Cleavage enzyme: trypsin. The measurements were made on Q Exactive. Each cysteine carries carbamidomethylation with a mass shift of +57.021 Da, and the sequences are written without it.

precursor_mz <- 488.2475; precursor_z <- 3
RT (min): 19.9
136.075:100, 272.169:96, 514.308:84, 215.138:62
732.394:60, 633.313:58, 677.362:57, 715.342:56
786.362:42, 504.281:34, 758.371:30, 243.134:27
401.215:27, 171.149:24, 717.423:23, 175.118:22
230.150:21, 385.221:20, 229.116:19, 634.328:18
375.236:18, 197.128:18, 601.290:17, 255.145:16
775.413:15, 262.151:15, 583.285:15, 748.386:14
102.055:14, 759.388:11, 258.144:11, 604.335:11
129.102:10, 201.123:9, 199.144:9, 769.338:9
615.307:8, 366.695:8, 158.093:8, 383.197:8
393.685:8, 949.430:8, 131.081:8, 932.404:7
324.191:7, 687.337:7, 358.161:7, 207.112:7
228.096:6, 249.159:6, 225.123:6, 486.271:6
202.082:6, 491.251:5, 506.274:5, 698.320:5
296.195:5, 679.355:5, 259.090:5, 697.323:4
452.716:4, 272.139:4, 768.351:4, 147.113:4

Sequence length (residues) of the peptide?
The peptide has 12 residues.

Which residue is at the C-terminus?
The residue is arginine (R).

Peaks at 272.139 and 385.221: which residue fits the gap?
The step is 113.082; leucine or isoleucine (L/I) has residue mass 113.084 and matches it.

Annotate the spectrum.
175.12 = y1 +R; 272.17 = y2 +P; 401.22 = y3 +E; 514.31 = y4 +L; 677.36 = y5 +Y; 748.39 = y6 +A; 272.14 = b2 +RD; 385.22 = b3 +I; 601.29 = b5 +ES; 715.34 = b6 +N; 786.36 = b7 +A; 393.69 = b7²⁺; 949.43 = b8 +Y; 158.09 = y1-NH3; 255.15 = y2-NH3; 383.20 = y3-H2O; 583.29 = b5-H2O; 697.32 = b6-H2O; 698.32 = b6-NH3; 768.35 = b7-H2O; 769.34 = b7-NH3; 932.40 = b8-NH3; 687.34 = a6; 201.12 = DI-CO internal; 202.08 = SN internal; 215.14 = IE-CO internal; 225.12 = IE-H2O internal; 229.12 = DI internal; 243.13 = IE internal; 358.16 = DIE internal; 102.06 = E immonium; 136.08 = Y immonium

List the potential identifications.
RDIESNAYLEPR [0.99]